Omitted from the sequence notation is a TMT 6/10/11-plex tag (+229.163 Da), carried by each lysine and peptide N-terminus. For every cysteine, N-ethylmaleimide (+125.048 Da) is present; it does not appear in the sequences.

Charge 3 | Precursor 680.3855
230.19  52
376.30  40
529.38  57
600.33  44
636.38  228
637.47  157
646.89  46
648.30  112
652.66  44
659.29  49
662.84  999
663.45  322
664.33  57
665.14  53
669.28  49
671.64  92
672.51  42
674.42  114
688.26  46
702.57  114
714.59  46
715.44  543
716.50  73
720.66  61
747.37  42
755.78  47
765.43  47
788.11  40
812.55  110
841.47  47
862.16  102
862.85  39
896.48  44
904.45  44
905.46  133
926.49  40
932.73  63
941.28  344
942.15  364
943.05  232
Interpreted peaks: y1 (376.30) | y3 (636.38) | y4 (765.43) | y8^2 (662.84) | y9^2 (720.66) | y11^2 (812.55) | y12^2 (862.16) | b3 (529.38) | b4 (600.33) | b5 (715.44) | b10^2 (702.57) | y5-NH3 (904.45) | precursor-H2O^3 (674.42) | b5+i (716.50)
Possible identities:
- SVLADFQQREPYK, 0.99
Formula: C87[13C]8H149N21[15N]2O26 | Calculated monoisotopic mass: 2038.1253 Da | Precursor mass error: +4.6 ppm | Intensity explained: 50% | Bond coverage: 8 of 12 | Protein match: Cartilage-associated protein (Crtap, Q9CYD3) | Position in protein: 136-148

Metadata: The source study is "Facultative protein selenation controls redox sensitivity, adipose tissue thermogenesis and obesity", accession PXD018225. The sample derives from Mus musculus. The digestion used trypsin. For these measurements the instrument was LTQ Orbitrap Velos and fragmentation was done by CID. Fragments were measured at unit resolution, so match them within 0.5 m/z.